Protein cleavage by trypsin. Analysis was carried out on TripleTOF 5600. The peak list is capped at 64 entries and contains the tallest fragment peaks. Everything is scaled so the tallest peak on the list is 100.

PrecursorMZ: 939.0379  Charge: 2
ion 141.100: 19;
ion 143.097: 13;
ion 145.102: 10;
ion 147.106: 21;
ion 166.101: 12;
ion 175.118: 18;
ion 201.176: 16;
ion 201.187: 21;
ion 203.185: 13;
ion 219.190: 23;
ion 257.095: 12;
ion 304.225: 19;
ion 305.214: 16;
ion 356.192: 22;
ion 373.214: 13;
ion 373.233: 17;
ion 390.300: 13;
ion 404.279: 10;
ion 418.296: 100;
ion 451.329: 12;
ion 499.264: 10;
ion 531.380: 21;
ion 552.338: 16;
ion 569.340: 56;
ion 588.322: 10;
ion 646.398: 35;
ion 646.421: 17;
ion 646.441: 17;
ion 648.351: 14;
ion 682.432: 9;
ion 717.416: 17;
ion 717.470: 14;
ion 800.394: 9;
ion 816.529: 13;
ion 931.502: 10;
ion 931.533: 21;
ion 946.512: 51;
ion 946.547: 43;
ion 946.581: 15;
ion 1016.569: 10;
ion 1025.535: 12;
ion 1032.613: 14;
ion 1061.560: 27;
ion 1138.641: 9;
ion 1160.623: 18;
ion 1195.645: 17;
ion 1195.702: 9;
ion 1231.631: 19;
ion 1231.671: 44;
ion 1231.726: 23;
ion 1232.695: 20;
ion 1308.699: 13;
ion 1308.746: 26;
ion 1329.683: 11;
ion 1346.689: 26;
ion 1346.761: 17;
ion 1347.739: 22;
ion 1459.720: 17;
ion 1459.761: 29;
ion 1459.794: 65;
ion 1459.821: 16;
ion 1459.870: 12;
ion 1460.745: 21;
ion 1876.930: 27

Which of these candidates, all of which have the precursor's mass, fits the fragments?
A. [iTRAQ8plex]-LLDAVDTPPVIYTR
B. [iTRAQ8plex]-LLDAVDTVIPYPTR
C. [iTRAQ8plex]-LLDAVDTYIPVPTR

[iTRAQ8plex]-LLDAVDTYIPVPTR, listed as C.

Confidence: almost certain, 99%
Peak identities: 175.118 -> y1, 305.214 -> whole tag, 356.192 -> y3-NH3, 373.214 -> y3, 390.300 -> a1, 418.296 -> b1, 531.380 -> b2, 569.340 -> y5, 646.398 -> b3, 682.432 -> y6, 816.529 -> b5, 931.533 -> b6, 946.547 -> y8, 1061.560 -> y9, 1160.623 -> y10, 1195.645 -> b8, 1231.671 -> y11, 1308.746 -> b9, 1329.683 -> y12-NH3, 1346.689 -> y12, 1459.794 -> y13